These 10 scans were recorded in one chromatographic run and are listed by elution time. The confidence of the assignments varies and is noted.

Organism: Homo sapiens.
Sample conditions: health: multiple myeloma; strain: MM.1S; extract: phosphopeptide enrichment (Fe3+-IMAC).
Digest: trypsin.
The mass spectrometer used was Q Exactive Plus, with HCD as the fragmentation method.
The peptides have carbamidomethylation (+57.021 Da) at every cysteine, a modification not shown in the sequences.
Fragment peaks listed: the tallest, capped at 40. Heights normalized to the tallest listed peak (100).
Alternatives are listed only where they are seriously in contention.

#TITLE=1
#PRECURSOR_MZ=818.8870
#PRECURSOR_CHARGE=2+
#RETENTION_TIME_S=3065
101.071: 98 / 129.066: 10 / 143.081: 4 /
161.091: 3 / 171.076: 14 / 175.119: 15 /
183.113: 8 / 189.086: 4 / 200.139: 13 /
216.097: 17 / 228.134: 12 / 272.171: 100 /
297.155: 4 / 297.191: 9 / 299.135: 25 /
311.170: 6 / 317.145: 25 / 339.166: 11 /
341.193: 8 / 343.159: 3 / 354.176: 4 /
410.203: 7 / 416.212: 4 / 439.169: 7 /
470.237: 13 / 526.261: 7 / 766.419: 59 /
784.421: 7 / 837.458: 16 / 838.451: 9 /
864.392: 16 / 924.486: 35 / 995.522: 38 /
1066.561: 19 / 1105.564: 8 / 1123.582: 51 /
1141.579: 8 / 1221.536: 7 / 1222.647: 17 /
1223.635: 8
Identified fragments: 175.119 is y(1) +R, 272.171 is y(2) +P, 439.169 is y(3) +S[Phospho], 864.392 is y(7), 189.086 is b(2) +TS, 317.145 is b(3) +Q, 416.212 is b(4) +V, 341.193 is y(3)-H3PO4, 470.237 is y(4)-H3PO4, 766.419 is y(7)-H3PO4, 837.458 is y(8)-H3PO4, 924.486 is y(9)-H3PO4, 995.522 is y(10)-H3PO4, 1066.561 is y(11)-H3PO4, 1123.582 is y(12)-H3PO4, 1222.647 is y(13)-H3PO4, 171.076 is b(2)-H2O, 299.135 is b(3)-H2O, 526.261 is b(6)-H2O, 161.091 is a(2), 129.066 is int(GA), 143.081 is int(AA), 200.139 is int(AK), 216.097 is int(SQ), 228.134 is int(QV), 297.191 is int(PAK), 101.071 is Q immonium
Candidate peptides:
  TSQVGAASAPAKES[Phospho]PR	0.99

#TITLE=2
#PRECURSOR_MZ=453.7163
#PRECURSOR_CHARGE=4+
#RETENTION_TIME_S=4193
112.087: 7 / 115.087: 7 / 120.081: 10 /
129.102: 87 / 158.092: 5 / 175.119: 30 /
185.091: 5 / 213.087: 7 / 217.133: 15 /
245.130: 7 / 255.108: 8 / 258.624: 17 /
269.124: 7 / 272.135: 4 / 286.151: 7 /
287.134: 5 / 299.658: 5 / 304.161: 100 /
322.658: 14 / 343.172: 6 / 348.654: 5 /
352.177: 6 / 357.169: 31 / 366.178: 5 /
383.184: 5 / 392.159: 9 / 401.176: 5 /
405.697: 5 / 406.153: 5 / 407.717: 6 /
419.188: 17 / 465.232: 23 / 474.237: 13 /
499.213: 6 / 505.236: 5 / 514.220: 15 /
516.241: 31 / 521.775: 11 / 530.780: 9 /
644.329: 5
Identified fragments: 175.119 is y(1) +R, 304.161 is y(2) +E, 419.188 is y(3) +D, 516.241 is y(4) +P, 258.624 is y(4)^2, 644.329 is y(5) +K, 272.135 is b(2) +DR, 401.176 is b(3) +E, 322.658 is b(5)^2 +SR, 158.092 is y(1)-NH3, 286.151 is y(2)-H2O, 287.134 is y(2)-NH3, 499.213 is y(4)-NH3, 255.108 is b(2)-NH3, 357.169 is b(6)-H3PO4^2, 405.697 is b(7)-H3PO4^2, 185.091 is int(PD-CO), 213.087 is int(PD), 217.133 is int(PF-CO), 245.130 is int(PF), 112.087 is R-NH3 immonium, 120.081 is F immonium
Candidate peptides:
  DRESRS[Phospho]PFLKPDER	0.95

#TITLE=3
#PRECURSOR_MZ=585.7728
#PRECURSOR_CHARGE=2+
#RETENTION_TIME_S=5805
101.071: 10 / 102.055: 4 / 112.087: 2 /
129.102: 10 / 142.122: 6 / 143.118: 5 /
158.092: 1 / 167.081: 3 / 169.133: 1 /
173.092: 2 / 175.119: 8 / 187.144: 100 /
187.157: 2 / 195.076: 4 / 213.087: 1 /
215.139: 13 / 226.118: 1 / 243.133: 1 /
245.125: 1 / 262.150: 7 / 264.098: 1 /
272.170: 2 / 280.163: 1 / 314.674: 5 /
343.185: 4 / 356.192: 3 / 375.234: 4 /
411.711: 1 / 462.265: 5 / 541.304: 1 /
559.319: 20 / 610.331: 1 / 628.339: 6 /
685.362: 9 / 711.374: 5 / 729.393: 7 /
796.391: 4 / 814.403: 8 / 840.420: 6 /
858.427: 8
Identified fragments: 175.119 is y(1) +R, 262.150 is y(2) +S, 375.234 is y(3) +L, 462.265 is y(4) +S, 559.319 is y(5) +P, 280.163 is y(5)^2, 215.139 is b(2) +TI, 158.092 is y(1)-NH3, 245.125 is y(2)-NH3, 541.304 is y(5)-H2O, 628.339 is y(6)-H3PO4, 314.674 is y(6)-H3PO4^2, 729.393 is y(7)-H3PO4, 858.427 is y(8)-H3PO4, 187.144 is a(2), 243.133 is int(IE), 102.055 is E immonium, 112.087 is R-NH3 immonium
Candidate peptides:
  TIETS[Phospho]PSLSR	0.98

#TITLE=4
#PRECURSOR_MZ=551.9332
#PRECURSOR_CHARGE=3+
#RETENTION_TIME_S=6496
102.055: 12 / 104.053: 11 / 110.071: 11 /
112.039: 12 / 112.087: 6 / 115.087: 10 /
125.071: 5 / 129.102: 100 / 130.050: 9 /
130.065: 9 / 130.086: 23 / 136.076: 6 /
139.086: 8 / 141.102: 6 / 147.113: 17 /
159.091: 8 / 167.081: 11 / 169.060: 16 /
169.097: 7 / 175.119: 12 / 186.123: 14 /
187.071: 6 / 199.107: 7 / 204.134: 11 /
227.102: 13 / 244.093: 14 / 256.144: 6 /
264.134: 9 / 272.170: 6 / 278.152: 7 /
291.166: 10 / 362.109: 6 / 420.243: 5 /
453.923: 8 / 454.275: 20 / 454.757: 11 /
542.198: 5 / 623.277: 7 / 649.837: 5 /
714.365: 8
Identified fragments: 147.113 is y(1) +K, 204.134 is y(2) +G, 291.166 is y(3) +S, 130.050 is b(1) +[Acetyl]-S, 187.071 is b(2) +G, 244.093 is b(3) +G, 420.243 is b(8)^2, 129.102 is y(1)-H2O, 130.086 is y(1)-NH3, 186.123 is y(2)-H2O, 169.060 is b(2)-H2O, 454.757 is b(9)-H3PO4^2, 102.055 is a(1), 104.053 is M immonium, 112.087 is R-NH3 immonium
Candidate peptides:
  [Acetyl]-SGGLGLRRS[Phospho]PEMSGK	0.98

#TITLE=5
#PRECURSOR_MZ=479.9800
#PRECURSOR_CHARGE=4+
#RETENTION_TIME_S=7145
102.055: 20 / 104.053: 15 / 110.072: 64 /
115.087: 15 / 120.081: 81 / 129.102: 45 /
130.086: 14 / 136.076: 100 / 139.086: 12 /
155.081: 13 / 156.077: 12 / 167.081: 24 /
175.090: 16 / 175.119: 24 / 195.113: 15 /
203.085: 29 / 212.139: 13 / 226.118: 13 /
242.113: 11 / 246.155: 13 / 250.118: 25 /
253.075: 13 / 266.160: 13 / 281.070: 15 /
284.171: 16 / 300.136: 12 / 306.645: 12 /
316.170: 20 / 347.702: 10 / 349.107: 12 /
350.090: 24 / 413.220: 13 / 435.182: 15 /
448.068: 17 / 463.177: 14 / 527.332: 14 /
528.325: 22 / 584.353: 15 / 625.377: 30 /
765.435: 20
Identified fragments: 528.325 is y(4), 625.377 is y(5) +P, 203.085 is b(2) +MA, 316.170 is b(3) +L, 413.220 is b(4) +P, 129.102 is y(1)-H2O, 130.086 is y(1)-NH3, 347.702 is y(6)-H3PO4^2, 765.435 is y(7)-H3PO4, 175.090 is a(2), 102.055 is E immonium, 104.053 is M immonium
Candidate peptides:
  MALPPQEDATAS[Phospho]PPRQK	0.90

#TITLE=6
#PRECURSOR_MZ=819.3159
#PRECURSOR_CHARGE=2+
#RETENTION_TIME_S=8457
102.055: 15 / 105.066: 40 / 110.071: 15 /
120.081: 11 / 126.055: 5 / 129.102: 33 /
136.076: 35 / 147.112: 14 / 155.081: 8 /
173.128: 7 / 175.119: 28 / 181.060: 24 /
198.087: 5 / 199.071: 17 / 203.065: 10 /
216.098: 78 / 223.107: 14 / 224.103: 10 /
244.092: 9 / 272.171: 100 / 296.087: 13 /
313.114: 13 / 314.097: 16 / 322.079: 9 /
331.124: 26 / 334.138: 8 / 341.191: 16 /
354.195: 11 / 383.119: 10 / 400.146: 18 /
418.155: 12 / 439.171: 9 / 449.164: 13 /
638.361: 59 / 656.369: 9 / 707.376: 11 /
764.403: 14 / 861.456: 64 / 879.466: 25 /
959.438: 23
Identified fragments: 175.119 is y(1) +R, 272.171 is y(2) +P, 439.171 is y(3) +S[Phospho], 216.098 is b(2) +SQ, 331.124 is b(3) +D, 418.155 is b(4) +S, 341.191 is y(3)-H3PO4, 638.361 is y(6)-H3PO4, 959.438 is y(9)-H3PO4, 198.087 is b(2)-H2O, 199.071 is b(2)-NH3, 313.114 is b(3)-H2O, 314.097 is b(3)-NH3, 400.146 is b(4)-H2O, 155.081 is int(PG), 203.065 is int(DS), 244.092 is int(QD), 322.079 is int(PGS[Phospho]), 136.076 is Y immonium
Candidate peptides:
  SQDSYPGS[Phospho]PSLS[Phospho]PR	0.75
  SQDS[Phospho]YPGSPSLS[Phospho]PR	0.15
  SQDSY[Phospho]PGSPSLS[Phospho]PR	0.05
Positional isomers that this scan does not fully resolve.

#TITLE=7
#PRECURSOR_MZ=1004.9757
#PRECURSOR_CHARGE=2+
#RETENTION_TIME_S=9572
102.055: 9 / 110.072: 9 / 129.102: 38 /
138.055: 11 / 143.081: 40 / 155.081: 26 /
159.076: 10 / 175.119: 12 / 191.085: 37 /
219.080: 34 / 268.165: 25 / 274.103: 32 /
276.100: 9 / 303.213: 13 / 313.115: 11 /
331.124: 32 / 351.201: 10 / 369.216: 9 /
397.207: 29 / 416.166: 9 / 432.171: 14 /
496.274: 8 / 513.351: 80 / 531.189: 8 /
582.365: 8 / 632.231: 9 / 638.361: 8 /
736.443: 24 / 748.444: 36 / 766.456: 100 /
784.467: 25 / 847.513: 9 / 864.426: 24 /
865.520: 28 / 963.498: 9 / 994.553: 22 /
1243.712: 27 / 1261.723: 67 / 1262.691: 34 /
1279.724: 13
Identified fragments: 303.213 is y(2) +RK, 513.351 is y(4) +PL, 864.426 is y(7) +PSS[Phospho], 963.498 is y(8) +V, 219.080 is b(2) +SM, 276.100 is b(3) +G, 129.102 is y(1)-H2O, 582.365 is y(5)-H3PO4, 766.456 is y(7)-H3PO4, 865.520 is y(8)-H3PO4, 994.553 is y(9)-H3PO4, 1261.723 is y(12)-H3PO4, 531.189 is b(6)-H2O, 632.231 is b(7)-H2O, 191.085 is a(2), 155.081 is int(PG), 159.076 is int(GT), 268.165 is int(PGL), 274.103 is int(TGD), 331.124 is int(GTGD), 397.207 is int(PGLE), 496.274 is int(PGLEV), 102.055 is E immonium
Candidate peptides:
  SMGTGDTPGLEVPSS[Phospho]PLRK	0.95

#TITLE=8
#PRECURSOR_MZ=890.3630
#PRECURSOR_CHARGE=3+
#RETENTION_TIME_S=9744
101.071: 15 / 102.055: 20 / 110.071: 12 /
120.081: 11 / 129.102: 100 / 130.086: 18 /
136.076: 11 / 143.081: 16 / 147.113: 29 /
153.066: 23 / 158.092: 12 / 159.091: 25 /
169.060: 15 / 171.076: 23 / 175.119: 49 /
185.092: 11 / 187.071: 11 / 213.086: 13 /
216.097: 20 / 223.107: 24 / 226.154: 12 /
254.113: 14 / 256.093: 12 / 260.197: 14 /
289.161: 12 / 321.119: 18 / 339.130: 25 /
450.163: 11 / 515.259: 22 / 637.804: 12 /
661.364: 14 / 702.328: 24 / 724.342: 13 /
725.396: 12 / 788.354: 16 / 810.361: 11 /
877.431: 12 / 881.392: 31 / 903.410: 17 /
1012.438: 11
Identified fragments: 175.119 is y(1) +R, 661.364 is y(7), 877.431 is y(9) +SE, 187.071 is b(2) +EG, 158.092 is y(1)-NH3, 724.342 is y(14)-H3PO4^2, 810.361 is y(16)-H3PO4^2, 903.410 is y(17)-H3PO4^2, 169.060 is b(2)-H2O, 256.093 is b(3)-H2O, 102.055 is a(1), 120.081 is F immonium, 159.091 is W immonium
Candidate peptides:
  EGSTEFDWGDETS[Phospho]RDSEASSVAAR	0.50
  EGSTEFDWGDET[Phospho]SRDSEASSVAAR	0.25
  EGSTEFDWGDETSRDS[Phospho]EASSVAAR	0.10
Positional isomers that this scan does not fully resolve.

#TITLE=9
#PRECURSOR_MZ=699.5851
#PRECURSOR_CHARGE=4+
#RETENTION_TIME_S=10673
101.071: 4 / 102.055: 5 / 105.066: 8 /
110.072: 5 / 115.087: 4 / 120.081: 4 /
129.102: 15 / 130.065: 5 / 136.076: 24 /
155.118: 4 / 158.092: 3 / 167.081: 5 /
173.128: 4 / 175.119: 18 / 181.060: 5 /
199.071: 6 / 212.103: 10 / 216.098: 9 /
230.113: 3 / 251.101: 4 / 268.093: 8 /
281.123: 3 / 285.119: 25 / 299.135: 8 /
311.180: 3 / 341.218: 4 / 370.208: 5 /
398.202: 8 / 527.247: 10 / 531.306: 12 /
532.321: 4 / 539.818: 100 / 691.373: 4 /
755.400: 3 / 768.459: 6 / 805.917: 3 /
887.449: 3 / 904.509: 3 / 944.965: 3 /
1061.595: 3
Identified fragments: 175.119 is y(1) +R, 532.321 is y(4) +MLL, 768.459 is y(6) +HV, 539.818 is y(9)^2 +PGR, 691.373 is y(12)^2 +TSD, 755.400 is y(13)^2 +Q, 805.917 is y(14)^2 +T, 887.449 is y(15)^2 +Y, 944.965 is y(16)^2 +D, 216.098 is b(2) +SQ, 158.092 is y(1)-NH3, 1061.595 is y(9)-NH3, 531.306 is y(9)-NH3^2, 199.071 is b(2)-NH3, 285.119 is b(3)-H3PO4, 398.202 is b(4)-H3PO4, 212.103 is int(PN), 230.113 is int(TQ), 281.123 is int(PNS-H2O), 299.135 is int(PNS), 311.180 is int(PGR), 527.247 is int(PNSLD), 101.071 is Q immonium, 110.072 is H immonium, 136.076 is Y immonium
Candidate peptides:
  SQS[Phospho]LPNSLDYTQTSDPGRHVMLLR	0.85
  SQSLPNS[Phospho]LDYTQTSDPGRHVMLLR	0.15
Positional isomers that this scan does not fully resolve.

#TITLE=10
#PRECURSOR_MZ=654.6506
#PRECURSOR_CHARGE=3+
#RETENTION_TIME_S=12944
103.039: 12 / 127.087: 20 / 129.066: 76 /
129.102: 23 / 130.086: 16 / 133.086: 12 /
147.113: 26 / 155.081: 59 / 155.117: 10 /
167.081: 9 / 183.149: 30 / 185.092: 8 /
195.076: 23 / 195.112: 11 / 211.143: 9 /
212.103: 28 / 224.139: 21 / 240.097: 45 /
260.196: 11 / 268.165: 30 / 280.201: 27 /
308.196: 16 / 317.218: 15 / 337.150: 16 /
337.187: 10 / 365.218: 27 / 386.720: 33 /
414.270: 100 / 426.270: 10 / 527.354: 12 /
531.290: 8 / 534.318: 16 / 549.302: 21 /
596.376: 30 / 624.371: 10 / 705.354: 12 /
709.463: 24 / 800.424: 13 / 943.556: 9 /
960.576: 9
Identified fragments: 147.113 is y(1) +K, 260.196 is y(2) +L, 317.218 is y(3) +G, 414.270 is y(4) +P, 527.354 is y(5) +L, 240.097 is b(2) +[Gln->pyro-Glu]-QQ, 337.150 is b(3) +P, 129.102 is y(1)-H2O, 130.086 is y(1)-NH3, 596.376 is y(6)-H3PO4, 709.463 is y(7)-H3PO4, 212.103 is a(2), 268.165 is int(PLG), 308.196 is int(PPL), 365.218 is int(PPLG)
Candidate peptides:
  [Gln->pyro-Glu]-QQPPLGPS[Phospho]SSLLS[Phospho]LPGLK	0.35
  [Gln->pyro-Glu]-QQPPLGPSS[Phospho]SLLS[Phospho]LPGLK	0.30
  [Gln->pyro-Glu]-QQPPLGPSSS[Phospho]LLS[Phospho]LPGLK	0.30
Positional isomers that this scan does not fully resolve.